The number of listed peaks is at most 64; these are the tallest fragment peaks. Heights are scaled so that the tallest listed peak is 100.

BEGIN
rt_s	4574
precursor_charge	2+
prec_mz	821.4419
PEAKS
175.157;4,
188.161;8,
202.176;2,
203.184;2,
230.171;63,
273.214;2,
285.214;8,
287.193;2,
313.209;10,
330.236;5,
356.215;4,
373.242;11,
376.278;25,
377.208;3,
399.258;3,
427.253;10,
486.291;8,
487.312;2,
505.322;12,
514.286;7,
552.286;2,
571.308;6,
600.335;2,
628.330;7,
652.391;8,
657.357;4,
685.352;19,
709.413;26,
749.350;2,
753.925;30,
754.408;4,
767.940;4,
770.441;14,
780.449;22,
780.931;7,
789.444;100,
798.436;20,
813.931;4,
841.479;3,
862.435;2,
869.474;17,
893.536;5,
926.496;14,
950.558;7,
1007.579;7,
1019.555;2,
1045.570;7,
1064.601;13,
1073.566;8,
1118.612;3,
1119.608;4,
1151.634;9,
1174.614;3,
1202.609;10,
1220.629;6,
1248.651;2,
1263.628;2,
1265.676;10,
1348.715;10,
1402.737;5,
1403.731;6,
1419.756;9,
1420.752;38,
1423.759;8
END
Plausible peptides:
1. [TMT6plex]-M[Oxidation]NSGGGLAGFEK[TMT6plex], probability 99%
Elemental formula: C65[13C]8H118N16[15N]2O22S; Explained intensity: 64%; Bond coverage: 11 of 11; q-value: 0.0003; Organism: Desulfitobacterium hafniense; Peptide ends: one end was not made by the enzyme; Order taken from the database: none
Peak assignments:
230.171 → whole tag
376.278 → y1
377.208 → b1
427.253 → b2-CH4SO
487.312 → y2-H2O
505.322 → y2
514.286 → b3-CH4SO
571.308 → b4-CH4SO
628.330 → b5-CH4SO
652.391 → y3
685.352 → b6-CH4SO
709.413 → y4
749.350 → b6
780.449 → y5
789.444 → parent-CH4SO++
798.436 → b7-CH4SO
862.435 → b7
869.474 → b8-CH4SO
893.536 → y6
926.496 → b9-CH4SO
950.558 → y7
1007.579 → y8
1064.601 → y9
1073.566 → b10-CH4SO
1151.634 → y10
1202.609 → b11-CH4SO
1248.651 → y11-NH3
1265.676 → y11

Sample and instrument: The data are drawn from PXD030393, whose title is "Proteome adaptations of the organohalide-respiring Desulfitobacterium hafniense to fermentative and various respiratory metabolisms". The sample originates from Desulfitobacterium hafniense DCB-2. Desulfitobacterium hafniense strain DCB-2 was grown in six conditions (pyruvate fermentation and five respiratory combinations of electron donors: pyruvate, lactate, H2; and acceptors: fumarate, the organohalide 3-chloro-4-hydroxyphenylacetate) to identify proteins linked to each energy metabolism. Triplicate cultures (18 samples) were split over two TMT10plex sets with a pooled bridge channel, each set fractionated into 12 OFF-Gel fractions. Sample conditions: strain: DCB-2; material: cells; extract: OFF-Gel peptide fraction; fraction: 07. The enzyme used for digestion was trypsin. Instrument used: Orbitrap Fusion Lumos. Fragmentation used: HCD.